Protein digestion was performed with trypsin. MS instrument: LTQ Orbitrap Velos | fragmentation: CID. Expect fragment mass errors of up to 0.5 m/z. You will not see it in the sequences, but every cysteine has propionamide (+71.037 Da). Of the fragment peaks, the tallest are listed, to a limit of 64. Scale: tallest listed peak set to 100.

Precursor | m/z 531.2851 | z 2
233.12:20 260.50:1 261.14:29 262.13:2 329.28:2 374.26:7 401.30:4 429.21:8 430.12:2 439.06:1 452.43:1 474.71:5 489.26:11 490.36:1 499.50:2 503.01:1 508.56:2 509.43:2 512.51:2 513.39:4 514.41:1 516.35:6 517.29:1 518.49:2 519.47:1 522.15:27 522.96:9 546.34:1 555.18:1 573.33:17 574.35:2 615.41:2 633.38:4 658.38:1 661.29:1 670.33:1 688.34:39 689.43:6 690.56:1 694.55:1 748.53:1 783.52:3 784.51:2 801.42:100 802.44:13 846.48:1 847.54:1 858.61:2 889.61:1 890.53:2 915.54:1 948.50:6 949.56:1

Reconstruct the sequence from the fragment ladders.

Neutral mass 1060.556 Da (precursor m/z 531.2851, 2+).

y series, C-terminal residue first, counted from water plus a proton (19.018):
y? 429.21: +410.19 = residues left unassigned
y? 516.35: +87.14 = S
y? 573.33: +56.98 = G
y? 688.34: +115.01 = D
y? 801.42: +113.08 = L/I
y? 948.50: +147.08 = F
What remains between the final y ion and the whole peptide (MH+)? 113.06 = L/I

Here is the b series, read from the N-terminus and starting from a proton (1.007):
b2 261.14: +260.13 = a gap that could be E + M, or F + L/I, or L/I + M(+15.99), or P + Y
b3 374.26: +113.12 = L/I
b4 489.26: +115.00 = D
b6 633.38: +144.12 = a gap that could be G + S
Spacing between the final b ion and MH+ minus water: 410.17 = residues left unassigned

Result: LFLDGS[410.19], incomplete where a mass is shown. Read L as L or I.

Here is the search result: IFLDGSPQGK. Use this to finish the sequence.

Gap 410.19 -> PQGK (410.228)
Peptide mass: 1060.555 Da (calculated).

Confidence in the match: almost certain, 99%
Ions assigned:
233.12 a2
261.14 b2
374.26 b3
401.30 y8^2
429.21 y4
430.12 y4 M+1
474.71 y9^2
489.26 b4
490.36 b4 M+1
516.35 y5
517.29 y5 M+1
522.15 precursor-H2O^2
573.33 y6
574.35 y6 M+1
615.41 b6-H2O
633.38 b6
688.34 y7
689.43 y7 M+1
783.52 y8-H2O
784.51 y8-H2O M+1
801.42 y8
802.44 y8 M+1
948.50 y9
949.56 y9 M+1